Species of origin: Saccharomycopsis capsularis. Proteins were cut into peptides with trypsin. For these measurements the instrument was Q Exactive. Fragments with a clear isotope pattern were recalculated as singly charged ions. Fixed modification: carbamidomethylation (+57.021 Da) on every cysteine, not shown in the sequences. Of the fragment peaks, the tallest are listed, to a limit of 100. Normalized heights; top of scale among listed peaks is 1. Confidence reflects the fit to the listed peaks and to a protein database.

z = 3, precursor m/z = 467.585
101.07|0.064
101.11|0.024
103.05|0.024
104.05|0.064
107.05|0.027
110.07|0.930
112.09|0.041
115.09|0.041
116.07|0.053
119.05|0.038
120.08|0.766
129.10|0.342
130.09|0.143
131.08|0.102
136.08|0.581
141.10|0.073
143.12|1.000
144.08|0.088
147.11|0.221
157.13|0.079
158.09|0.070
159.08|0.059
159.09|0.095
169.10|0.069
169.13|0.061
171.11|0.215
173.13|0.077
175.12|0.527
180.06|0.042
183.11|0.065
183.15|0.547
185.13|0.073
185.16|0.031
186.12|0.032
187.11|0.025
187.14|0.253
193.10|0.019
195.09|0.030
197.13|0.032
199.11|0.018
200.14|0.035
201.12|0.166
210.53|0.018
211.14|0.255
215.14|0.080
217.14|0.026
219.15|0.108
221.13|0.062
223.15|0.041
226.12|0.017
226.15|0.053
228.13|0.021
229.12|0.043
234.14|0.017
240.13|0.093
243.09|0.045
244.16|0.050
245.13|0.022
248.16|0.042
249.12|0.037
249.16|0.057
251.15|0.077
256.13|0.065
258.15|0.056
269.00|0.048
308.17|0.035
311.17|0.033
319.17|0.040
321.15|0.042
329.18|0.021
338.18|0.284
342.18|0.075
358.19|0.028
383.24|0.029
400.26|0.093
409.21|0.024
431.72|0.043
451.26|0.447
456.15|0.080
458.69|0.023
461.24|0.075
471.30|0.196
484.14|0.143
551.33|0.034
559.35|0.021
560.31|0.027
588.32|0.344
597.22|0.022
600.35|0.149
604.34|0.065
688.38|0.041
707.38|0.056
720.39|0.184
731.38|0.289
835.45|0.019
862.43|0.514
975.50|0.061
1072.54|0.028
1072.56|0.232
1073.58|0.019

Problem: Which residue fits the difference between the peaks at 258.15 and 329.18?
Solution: The two peaks differ by 71.03; this matches alanine (A), residue mass 71.04.

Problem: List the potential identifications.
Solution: GISAPIMMEAPKR, secure, 99%

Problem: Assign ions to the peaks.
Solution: imm. K 101.11, imm. M 104.05, imm. R-NH3 112.09, a2 143.12, y1-NH3 158.09, b2 171.11, y1 175.12, b3-H2O 240.13, internal-SAP 256.13, b3 258.15, b4-H2O 311.17, b4 329.18, internal-PIM 342.18, y3-NH3 383.24, y3 400.26, y7++ 431.72, y4 471.30, y5 600.35, y6 731.38, y7 862.43, y8 975.50, y9 1072.56

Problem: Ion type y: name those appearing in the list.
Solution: y1, y3, y4, y5, y6, y7, y8 and y9.

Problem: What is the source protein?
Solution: Mitochondrial 2-oxodicarboxylate carrier (DASC09_023970, A0AAV5QKD2, Saccharomycopsis crataegensis), residues 74 to 86.

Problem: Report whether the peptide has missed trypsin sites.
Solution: It contains 1, located after K12.